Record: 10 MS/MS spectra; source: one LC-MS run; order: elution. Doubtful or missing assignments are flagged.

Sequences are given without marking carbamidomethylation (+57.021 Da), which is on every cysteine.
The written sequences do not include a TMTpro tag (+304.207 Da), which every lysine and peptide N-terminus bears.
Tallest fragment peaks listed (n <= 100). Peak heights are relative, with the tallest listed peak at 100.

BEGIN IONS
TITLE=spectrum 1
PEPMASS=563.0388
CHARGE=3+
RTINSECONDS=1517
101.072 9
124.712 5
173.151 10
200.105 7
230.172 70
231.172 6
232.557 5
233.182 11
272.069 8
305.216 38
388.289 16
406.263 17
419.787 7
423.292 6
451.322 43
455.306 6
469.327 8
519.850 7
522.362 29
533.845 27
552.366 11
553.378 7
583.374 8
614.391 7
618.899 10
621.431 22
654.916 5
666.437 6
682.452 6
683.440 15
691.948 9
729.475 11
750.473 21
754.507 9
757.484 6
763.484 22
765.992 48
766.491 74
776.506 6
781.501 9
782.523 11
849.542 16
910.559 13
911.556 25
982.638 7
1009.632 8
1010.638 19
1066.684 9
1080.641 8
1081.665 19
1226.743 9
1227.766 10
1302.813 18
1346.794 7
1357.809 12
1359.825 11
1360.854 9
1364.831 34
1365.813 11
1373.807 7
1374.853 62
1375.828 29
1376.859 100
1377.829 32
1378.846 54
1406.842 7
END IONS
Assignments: 451.322 = y1 | 522.362 = y2 | 621.431 = y3 | 750.473 = y4 | 849.542 = y5 | 406.263 = b1 | 419.787 = b2^2+ | 469.327 = b3^2+ | 1066.684 = b4 | 533.845 = b4^2+ | 583.374 = b5^2+ | 618.899 = b6^2+ | 305.216 = cleaved tag
Rank 1: TKVEVAK
Est. probability: 0.99
Observed mass: 1686.095 Da

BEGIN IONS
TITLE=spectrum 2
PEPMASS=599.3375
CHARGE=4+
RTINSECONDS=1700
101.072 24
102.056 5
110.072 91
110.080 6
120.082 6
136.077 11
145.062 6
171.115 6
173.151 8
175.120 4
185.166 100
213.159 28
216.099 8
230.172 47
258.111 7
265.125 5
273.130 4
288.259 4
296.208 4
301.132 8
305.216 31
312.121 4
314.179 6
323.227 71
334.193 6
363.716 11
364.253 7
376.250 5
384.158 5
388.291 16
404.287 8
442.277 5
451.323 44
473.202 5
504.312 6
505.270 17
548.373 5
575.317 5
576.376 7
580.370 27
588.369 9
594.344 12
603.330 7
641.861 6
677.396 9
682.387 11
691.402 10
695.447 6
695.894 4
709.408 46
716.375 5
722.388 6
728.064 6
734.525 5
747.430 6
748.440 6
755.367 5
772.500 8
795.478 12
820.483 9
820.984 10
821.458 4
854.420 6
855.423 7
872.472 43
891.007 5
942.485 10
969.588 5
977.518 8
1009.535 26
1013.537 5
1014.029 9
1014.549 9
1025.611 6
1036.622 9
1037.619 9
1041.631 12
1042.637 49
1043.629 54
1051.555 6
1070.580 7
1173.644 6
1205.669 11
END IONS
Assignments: 451.323 = y1 | 580.370 = y2 | 709.408 = y3 | 872.472 = y4 | 1009.535 = y5 | 505.270 = y5^2+ | 1205.669 = y7 | 603.330 = y7^2+ | 404.287 = b1 | 691.402 = y3-H2O | 101.072 = Imm-Q | 102.056 = Imm-E | 110.072 = Imm-H | 136.077 = Imm-Y | 305.216 = cleaved tag
Rank 1: VLGSQEALSPVHYEEK
Est. probability: 0.90
Observed mass: 2393.321 Da

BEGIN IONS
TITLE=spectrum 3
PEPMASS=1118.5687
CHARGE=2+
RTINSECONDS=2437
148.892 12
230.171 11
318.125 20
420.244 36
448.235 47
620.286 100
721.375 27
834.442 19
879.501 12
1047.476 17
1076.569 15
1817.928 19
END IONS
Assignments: 448.235 = y3 | 620.286 = y5 | 1047.476 = y9 | 420.244 = b1 | 721.375 = b4 | 834.442 = b5 | 1076.569 = b7 | 318.125 = y2-NH3
Rank 1: DATEIQNIQIADGDICR
Est. probability: 0.90
Observed mass: 2235.123 Da

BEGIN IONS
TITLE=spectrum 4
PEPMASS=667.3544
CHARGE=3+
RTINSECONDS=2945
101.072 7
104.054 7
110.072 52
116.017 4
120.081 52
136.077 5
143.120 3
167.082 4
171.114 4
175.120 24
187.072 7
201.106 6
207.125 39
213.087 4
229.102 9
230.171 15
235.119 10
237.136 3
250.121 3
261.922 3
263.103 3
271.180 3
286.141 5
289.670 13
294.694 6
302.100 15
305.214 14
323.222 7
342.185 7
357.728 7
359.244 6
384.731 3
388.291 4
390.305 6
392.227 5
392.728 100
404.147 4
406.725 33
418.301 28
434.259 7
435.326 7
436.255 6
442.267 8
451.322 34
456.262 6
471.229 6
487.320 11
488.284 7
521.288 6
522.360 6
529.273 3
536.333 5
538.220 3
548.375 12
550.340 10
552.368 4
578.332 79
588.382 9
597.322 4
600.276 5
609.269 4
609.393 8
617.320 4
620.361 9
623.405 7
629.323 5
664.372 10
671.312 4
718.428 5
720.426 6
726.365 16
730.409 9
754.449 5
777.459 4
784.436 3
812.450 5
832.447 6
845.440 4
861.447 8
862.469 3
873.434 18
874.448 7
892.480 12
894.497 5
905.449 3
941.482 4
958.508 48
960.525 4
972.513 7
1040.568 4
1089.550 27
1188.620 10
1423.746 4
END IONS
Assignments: 175.120 = y1 | 359.244 = y3 | 488.284 = y4 | 617.320 = y5 | 730.409 = y6 | 861.447 = y7 | 958.508 = y8 | 1089.550 = y9 | 1188.620 = y10 | 418.301 = b1 | 578.332 = b2 | 812.450 = b4 | 406.725 = b4^2+ | 456.262 = b5^2+ | 271.180 = y2-NH3 | 941.482 = y8-NH3 | 390.305 = a1 | 550.340 = a2 | 342.185 = int PML | 471.229 = int PMLE | 600.276 = int PMLEE | 671.312 = int PMLEEA | 104.054 = Imm-M | 110.072 = Imm-H | 305.214 = cleaved tag
Rank 1: LCPHVMPMLEEALR
Est. probability: 0.99
Observed mass: 1999.041 Da

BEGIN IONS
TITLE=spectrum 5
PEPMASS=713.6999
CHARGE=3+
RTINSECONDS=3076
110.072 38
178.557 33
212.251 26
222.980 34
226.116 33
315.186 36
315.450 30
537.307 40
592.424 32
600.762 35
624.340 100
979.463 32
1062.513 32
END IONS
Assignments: 1062.513 = y9 | 537.307 = b2 | 624.340 = b3
Rank 1: TMSPQEVEGLMEQTVR
Est. probability: 0.60
Not ruled out: something unlisted - 0.40
Observed mass: 2138.078 Da

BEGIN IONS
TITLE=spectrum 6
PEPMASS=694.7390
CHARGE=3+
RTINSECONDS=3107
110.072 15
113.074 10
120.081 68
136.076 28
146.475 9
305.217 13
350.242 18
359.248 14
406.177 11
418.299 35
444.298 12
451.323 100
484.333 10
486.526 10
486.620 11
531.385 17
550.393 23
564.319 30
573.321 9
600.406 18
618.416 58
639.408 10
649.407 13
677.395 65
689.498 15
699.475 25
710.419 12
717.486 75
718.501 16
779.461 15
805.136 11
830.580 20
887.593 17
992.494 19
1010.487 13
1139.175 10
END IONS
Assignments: 451.323 = y1 | 550.393 = y2 | 779.461 = y4 | 418.299 = b1 | 531.385 = b2 | 618.416 = b3 | 717.486 = b4 | 887.593 = b6 | 600.406 = b3-H2O | 699.475 = b4-H2O | 305.217 = cleaved tag
Rank 1: LLSVLGASEEDNVK
Est. probability: 0.99
Observed mass: 2081.195 Da

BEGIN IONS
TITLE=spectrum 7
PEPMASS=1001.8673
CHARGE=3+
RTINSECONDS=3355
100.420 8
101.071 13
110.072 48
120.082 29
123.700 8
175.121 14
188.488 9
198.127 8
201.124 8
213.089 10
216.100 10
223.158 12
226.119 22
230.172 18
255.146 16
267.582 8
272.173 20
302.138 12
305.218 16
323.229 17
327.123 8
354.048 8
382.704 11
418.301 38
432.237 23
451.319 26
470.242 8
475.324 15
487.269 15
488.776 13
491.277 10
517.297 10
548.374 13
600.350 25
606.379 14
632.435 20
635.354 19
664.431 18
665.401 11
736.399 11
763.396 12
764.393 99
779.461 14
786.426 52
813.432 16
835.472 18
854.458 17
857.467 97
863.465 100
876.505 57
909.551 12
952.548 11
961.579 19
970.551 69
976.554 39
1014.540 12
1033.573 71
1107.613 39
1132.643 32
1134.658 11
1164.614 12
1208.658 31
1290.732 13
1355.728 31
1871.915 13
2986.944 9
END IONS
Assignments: 175.121 = y1 | 272.173 = y2 | 487.269 = y4 | 600.350 = y5 | 786.426 = y6 | 857.467 = y7 | 970.551 = y8 | 1107.613 = y9 | 1208.658 = y10 | 1355.728 = y11 | 418.301 = b1 | 475.324 = b2 | 635.354 = b3 | 764.393 = b4 | 863.465 = b5 | 976.554 = b6 | 1033.573 = b7 | 1132.643 = b8 | 255.146 = y2-NH3 | 470.242 = y4-NH3 | 952.548 = y8-H2O | 736.399 = a4 | 835.472 = a5 | 216.100 = int SQ | 302.138 = int SVD | 101.071 = Imm-Q | 110.072 = Imm-H | 120.082 = Imm-F | 305.218 = cleaved tag
Rank 1: LGCEVLGVSVDSQFTHLAWINTPR
Est. probability: 0.99
Observed mass: 3002.580 Da

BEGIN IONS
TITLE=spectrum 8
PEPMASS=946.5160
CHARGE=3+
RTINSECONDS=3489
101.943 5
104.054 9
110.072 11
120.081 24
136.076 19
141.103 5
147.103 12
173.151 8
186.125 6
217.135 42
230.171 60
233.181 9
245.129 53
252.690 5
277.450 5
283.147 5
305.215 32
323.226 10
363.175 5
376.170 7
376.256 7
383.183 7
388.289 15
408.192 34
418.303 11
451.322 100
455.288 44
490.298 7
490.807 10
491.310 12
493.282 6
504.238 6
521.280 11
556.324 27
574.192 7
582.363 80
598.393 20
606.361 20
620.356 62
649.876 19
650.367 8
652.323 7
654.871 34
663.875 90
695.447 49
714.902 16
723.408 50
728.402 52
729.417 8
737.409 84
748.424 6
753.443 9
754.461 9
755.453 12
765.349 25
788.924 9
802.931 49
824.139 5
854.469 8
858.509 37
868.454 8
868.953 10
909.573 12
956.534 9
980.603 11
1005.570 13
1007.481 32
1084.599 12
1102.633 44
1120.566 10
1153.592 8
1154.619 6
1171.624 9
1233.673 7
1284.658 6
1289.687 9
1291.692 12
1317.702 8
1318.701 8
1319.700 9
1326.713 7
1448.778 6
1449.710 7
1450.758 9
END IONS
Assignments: 451.322 = y1 | 582.363 = y2 | 695.447 = y3 | 858.509 = y4 | 1005.570 = y5 | 1102.633 = y6 | 1233.673 = y7 | 909.573 = b3 | 455.288 = b3^2+ | 980.603 = b4 | 490.807 = b4^2+ | 556.324 = b5^2+ | 620.356 = b6^2+ | 663.875 = b7^2+ | 737.409 = b8^2+ | 802.931 = b9^2+ | 868.454 = b10^2+ | 654.871 = b7-H2O^2+ | 728.402 = b8-H2O^2+ | 217.135 = int PF-CO | 245.129 = int PF | 376.170 = int MPF | 408.192 = int PFY | 521.280 = int PFYL | 652.323 = int PFYLM | 104.054 = Imm-M | 120.081 = Imm-F | 136.076 = Imm-Y | 305.215 = cleaved tag | 491.310 = b4^2+ M+1 | 868.953 = b10^2+ M+1
Rank 1: GKDAMQSFMMPFYLMK
Est. probability: 0.90
Observed mass: 2836.526 Da

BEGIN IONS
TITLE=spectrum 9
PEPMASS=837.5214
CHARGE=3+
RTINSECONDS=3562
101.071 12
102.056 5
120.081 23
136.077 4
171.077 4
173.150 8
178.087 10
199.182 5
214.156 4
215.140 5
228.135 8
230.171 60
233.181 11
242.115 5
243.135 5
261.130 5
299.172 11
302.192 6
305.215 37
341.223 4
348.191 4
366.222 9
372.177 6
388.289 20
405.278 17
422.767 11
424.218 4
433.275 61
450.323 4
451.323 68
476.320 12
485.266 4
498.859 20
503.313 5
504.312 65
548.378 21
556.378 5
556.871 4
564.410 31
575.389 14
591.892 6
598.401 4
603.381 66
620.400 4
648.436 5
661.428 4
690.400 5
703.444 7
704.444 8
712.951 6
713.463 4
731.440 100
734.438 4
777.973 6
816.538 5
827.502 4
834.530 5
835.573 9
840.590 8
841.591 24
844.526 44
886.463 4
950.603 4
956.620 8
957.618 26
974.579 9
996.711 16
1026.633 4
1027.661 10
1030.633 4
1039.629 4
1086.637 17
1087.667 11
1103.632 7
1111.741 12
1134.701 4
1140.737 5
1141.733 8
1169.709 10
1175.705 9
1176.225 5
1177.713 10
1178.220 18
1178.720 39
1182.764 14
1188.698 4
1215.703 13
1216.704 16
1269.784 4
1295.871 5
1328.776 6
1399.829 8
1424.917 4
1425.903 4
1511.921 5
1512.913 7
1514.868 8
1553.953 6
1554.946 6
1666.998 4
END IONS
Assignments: 451.323 = y1 | 564.410 = y2 | 996.711 = y3 | 498.859 = y3^2+ | 1111.741 = y4 | 556.378 = y4^2+ | 1182.764 = y5 | 591.892 = y5^2+ | 1295.871 = y6 | 648.436 = y6^2+ | 1424.917 = y7 | 712.951 = y7^2+ | 1553.953 = y8 | 1666.998 = y9 | 1039.629 = y13^2+ | 433.275 = b1 | 504.312 = b2 | 603.381 = b3 | 731.440 = b4 | 844.526 = b5 | 957.618 = b6 | 1086.637 = b7 | 1215.703 = b8 | 1328.776 = b9 | 1399.829 = b10 | 1514.868 = b11 | 1030.633 = b13^2+ | 704.444 = y7-NH3^2+ | 827.502 = b5-NH3 | 405.278 = a1 | 476.320 = a2 | 575.389 = a3 | 703.444 = a4 | 215.140 = int LE-CO | 228.135 = int VQ | 243.135 = int LE | 299.172 = int AVQ | 341.223 = int VQI | 372.177 = int LEE | 485.266 = int ILEE | 661.428 = int DKL | 101.071 = Imm-Q | 102.056 = Imm-E | 305.215 = cleaved tag | 1216.704 = b8 M+1 | 1554.946 = y8 M+1
Rank 1: QAVQILEELADKLK
Est. probability: 0.99
Observed mass: 2509.542 Da

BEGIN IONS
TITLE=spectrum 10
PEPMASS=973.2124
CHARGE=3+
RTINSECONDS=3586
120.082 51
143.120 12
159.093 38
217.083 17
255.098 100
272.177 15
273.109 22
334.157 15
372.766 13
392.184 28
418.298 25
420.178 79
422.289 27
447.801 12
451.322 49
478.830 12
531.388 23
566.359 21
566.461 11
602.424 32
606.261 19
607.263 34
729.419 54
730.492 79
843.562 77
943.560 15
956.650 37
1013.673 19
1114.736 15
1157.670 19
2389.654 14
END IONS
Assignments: 451.322 = y1 | 566.359 = y2 | 729.419 = y3 | 943.560 = y5 | 418.298 = b1 | 531.388 = b2 | 602.424 = b3 | 730.492 = b4 | 843.562 = b5 | 956.650 = b6 | 1013.673 = b7 | 1114.736 = b8 | 217.083 = int SE | 392.184 = int IYD
Rank 1: LLAQLLGTSEEDSVVDTIYDK
Est. probability: 0.90
Observed mass: 2916.615 Da

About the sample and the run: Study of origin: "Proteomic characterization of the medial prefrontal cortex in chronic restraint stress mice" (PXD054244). This sample is of Mus musculus origin. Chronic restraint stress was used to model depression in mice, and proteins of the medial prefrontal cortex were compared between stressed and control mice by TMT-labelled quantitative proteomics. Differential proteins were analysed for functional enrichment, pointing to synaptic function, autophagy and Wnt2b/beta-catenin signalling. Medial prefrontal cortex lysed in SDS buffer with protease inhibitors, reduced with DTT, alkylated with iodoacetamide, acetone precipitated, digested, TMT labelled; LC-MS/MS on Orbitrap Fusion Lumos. Sample conditions: material: medial prefrontal cortex. Peptides were generated by digestion with trypsin. The peptides were measured on Orbitrap Fusion Lumos.